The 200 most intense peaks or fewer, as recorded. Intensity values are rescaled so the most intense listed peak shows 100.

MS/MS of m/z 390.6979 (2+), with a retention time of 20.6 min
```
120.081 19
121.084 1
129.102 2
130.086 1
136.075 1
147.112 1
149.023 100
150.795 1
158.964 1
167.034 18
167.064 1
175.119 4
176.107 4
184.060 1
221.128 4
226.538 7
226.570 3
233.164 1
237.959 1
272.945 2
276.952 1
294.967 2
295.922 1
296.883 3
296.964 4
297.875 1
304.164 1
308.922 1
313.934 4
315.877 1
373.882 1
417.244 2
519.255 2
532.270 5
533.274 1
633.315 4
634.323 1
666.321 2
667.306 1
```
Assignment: FTVNDGK
ID confidence: fairly high, 95%
Close rivals: none close
Modified residues: none
Calculated mass: 779.3814 Da
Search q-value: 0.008
Protein: Uncharacterized protein (FOMPIDRAFT_1059902, S8E9E6)
Position in protein: 122-128
Precursor neutral mass: 779.381 Da
Stretches of unproven order: V3-G6
Fragment assignments:
120.081  F immonium
121.084  F immonium M+1
129.102  y1-H2O
130.086  y1-NH3
147.112  y1
221.128  a2
532.270  y5
533.274  y5 M+1
633.315  y6
634.323  y6 M+1

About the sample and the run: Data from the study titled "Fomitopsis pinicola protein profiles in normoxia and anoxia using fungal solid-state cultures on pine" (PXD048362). Organism: Fomitopsis pinicola. Proteolytic enzyme: trypsin. Spectra were acquired on Orbitrap Exploris 480.